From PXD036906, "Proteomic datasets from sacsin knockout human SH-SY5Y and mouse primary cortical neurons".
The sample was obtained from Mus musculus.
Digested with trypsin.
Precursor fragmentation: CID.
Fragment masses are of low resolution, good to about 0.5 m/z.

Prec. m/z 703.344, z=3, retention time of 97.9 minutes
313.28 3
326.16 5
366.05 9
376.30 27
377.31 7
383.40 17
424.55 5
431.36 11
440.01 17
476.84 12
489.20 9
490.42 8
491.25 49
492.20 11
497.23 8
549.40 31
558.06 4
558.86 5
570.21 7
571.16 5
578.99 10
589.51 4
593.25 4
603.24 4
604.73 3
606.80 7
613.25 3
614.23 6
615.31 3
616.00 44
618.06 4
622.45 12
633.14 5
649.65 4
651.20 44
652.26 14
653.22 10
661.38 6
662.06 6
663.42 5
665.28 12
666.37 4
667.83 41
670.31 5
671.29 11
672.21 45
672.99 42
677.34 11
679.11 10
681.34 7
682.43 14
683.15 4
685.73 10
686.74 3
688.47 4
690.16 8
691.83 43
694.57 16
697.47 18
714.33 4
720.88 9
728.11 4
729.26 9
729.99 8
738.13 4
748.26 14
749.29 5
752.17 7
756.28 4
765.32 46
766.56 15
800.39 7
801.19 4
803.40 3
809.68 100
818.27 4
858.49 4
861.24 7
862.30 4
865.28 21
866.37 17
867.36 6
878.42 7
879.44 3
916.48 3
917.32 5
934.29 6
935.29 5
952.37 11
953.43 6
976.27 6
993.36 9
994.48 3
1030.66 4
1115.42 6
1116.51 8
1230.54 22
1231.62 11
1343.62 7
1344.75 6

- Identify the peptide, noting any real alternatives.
  [+229.1629]-QC[+57.0215]FSLSYDLNC[+57.0215]DK[+229.1629]
Confidence: confident
Close rivals: -

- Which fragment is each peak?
  809.68 is b11²⁺, 491.25 is y2, 765.32 is y4, 672.21 is b9²⁺, 616.00 is b8²⁺, 651.20 is y3, 549.40 is b7-H2O²⁺, 376.30 is y1, 1230.54 is b8, 865.28 is b5, 697.47 is precursor-H2O³⁺, 383.40 is y4²⁺, 652.26 is y3 iso1, 748.26 is y4-NH3, 476.84 is b6²⁺, 665.28 is b3, 622.45 is y8²⁺, 952.37 is b6, 1231.62 is b8 iso1, 492.20 is y2 iso1, 578.99 is y7²⁺, 679.11 is y9²⁺, 729.26 is b10²⁺, 993.36 is y6, 497.23 is y6²⁺, 878.42 is y5, 377.31 is y1 iso1, 1343.62 is b9, 1115.42 is b7, 1344.75 is b9 iso1, 953.43 is b6 iso1, 749.29 is y4-NH3 iso1, 666.37 is b3 iso1, 879.44 is y5 iso1, 994.48 is y6 iso1

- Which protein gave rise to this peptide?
  Mitofusin-2 (Mfn2, Q80U63), residues 520 to 532.